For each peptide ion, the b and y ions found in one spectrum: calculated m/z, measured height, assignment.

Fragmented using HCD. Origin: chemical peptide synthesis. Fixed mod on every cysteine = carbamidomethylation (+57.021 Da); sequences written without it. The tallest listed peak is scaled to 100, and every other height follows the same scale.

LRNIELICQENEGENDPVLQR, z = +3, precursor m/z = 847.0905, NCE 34
```text
'612.383','100' y5+
'175.119','76' y1+
'852.530','51' b7+
'739.446','41' b6+
'1027.517','40' y9+
'626.362','33' b5+
'303.178','18' y2+
'416.262','18' y3+
'727.410','16' y6+
'841.453','15' y7+
'970.495','13' y8+
'1270.602','13' y11+
'1012.561','11' b8+
'1269.662','10' b10+
'1156.559','10' y10+
'1140.619','9' b9+
'1135.540','9' y19++
'1399.645','6' y12+
'497.319','6' b4+
'306.695','5' y5++
'384.235','4' b3+
'514.262','4' y9++
'506.784','3' b8++
```

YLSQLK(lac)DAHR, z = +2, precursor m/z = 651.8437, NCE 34
```text
'1026.533','100' y8+
'698.358','48' y5+
'811.442','44' y6+
'277.155','28' b2+
'498.242','26' y4+
'383.215','25' y3+
'175.119','19' y1+
'513.770','17' y8++
'939.501','16' y7+
'312.178','9' y2+
'1139.617','7' y9+
'364.187','6' b3+
'406.225','5' y6++
'570.312','4' y9++
'492.245','3' b4+
'496.258','3' b8++
'991.509','2' b8+
'605.329','2' b5+
'470.254','1' y7++
```

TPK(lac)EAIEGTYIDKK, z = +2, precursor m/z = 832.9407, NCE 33
```text
'782.417','100' y13++
'1137.615','96' y10+
'1266.658','86' y11+
'399.224','85' b3+
'953.494','79' y8+
'824.451','74' y7+
'275.208','65' y2+
'1066.578','59' y9+
'528.266','59' b4+
'599.304','47' b5+
'147.113','45' y1+
'1466.774','37' y12+
'390.235','36' y3+
'712.388','27' b6+
'733.891','27' y12++
'199.108','21' b2+
'666.382','20' y5+
'503.319','20' y4+
'841.430','14' b7+
'767.430','13' y6+
'1390.674','8' b12+
'898.452','7' b8+
'999.499','6' b9+
'1275.647','5' b11+
'1162.563','4' b10+
'1563.826','3' y13+
```

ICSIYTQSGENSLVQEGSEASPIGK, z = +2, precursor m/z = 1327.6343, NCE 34
```text
'414.271','100' y4+
'361.154','60' b3+
'845.436','46' y9+
'204.134','45' y2+
'501.303','36' y5+
'1102.537','35' y11+
'274.122','31' b2+
'1201.606','24' y12+
'974.479','23' y10+
'572.340','21' y6+
'788.415','11' y8+
'1515.765','10' y15+
'1314.690','9' y13+
'317.218','8' y3+
'1788.861','8' y18+
'1401.722','8' y14+
'701.383','8' y7+
'1701.829','5' y17+
'637.301','5' b5+
'474.238','4' b4+
'147.113','4' y1+
```

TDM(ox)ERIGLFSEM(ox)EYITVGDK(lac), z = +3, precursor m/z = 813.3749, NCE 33
```text
'1143.524','100' y9+
'996.488','80' y8+
'1079.519','77' b9+
'867.446','61' y7+
'110.071','57' y1++
'704.383','47' y6+
'217.082','36' b2+
'591.298','29' y5+
'540.263','24' b9++
'572.266','19' y9++
```

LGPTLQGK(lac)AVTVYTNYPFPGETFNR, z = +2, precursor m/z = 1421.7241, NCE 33
```text
'1064.516','100' y9+
'820.395','73' y7+
'1605.733','55' y13+
'1442.670','37' y12+
'1805.849','36' y15+
'1227.579','31' y10+
'1975.955','30' y17+
'537.278','27' y4+
'1704.802','25' y14+
'1341.622','19' y11+
'1904.918','18' y16+
'175.119','17' y1+
'803.370','16' y13++
'171.113','15' b2+
'610.356','14' b6+
'938.531','14' b9+
'867.493','13' b8+
'482.297','13' b5+
'369.213','12' b4+
'289.162','11' y2+
'967.463','9' y8+
'436.230','8' y3+
'723.342','8' y6+
'1037.599','6' b10+
```

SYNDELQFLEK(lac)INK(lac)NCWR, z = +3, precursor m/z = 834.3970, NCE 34
```text
'175.119','100' y1+
'251.103','44' b2+
'361.198','38' y2+
'997.426','30' b8+
'480.173','23' b4+
'609.215','17' b5+
'722.299','15' b6+
'850.358','14' b7+
'1110.510','11' b9+
```

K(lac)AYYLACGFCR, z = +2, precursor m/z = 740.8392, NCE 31
```text
'435.224','100' b3+
'272.160','65' b2+
'175.119','44' y1+
'471.723','13' b7++
'598.287','11' b4+
'523.731','6' y8++
'350.139','2' y5++
'883.391','2' y7+
'1146.529','2' b9+
'711.371','1' b5+
```